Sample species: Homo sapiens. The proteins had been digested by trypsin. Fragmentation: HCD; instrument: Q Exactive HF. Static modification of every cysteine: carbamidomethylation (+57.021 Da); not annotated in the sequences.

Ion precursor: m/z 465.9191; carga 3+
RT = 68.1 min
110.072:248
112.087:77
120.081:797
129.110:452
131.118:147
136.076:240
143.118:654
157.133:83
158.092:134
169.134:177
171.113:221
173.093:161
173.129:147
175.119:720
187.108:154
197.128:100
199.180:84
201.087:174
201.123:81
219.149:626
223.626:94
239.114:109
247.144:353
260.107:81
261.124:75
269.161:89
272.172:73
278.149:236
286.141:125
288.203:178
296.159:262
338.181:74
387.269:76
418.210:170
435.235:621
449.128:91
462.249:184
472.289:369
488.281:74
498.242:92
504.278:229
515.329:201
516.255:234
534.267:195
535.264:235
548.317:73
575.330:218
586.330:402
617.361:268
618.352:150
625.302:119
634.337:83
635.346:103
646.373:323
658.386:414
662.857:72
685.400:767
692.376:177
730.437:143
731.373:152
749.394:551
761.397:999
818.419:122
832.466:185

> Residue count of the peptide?
Length: 13 residues.

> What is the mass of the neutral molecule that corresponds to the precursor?
The neutral mass is 1394.735 Da, from (m/z − 1.00728) × 3.

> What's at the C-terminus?
Arginine, R.

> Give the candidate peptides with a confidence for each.
#1 HTPPTIGGSLPYR 0.99

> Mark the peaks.
110.072 is imm. H; 112.087 is imm. R-NH3; 136.076 is imm. Y; 158.092 is y(1)-NH3; 175.119 is y(1); 239.114 is b(2); 278.149 is int TPP-H2O; 296.159 is int TPP; 338.181 is y(2); 418.210 is y(3)-NH3; 435.235 is y(3); 516.255 is b(5)-H2O; 534.267 is b(5); 548.317 is y(4); 635.346 is y(5); 692.376 is y(6); 731.373 is y(7)-H2O; 749.394 is y(7); 761.397 is b(8)
Probable second peptide in the scan: VFVNPSLR (2+), giving 247.144 is b(2); 288.203 is y(2); 472.289 is y(4); 586.330 is y(5); 685.400 is y(6); 832.466 is y(7)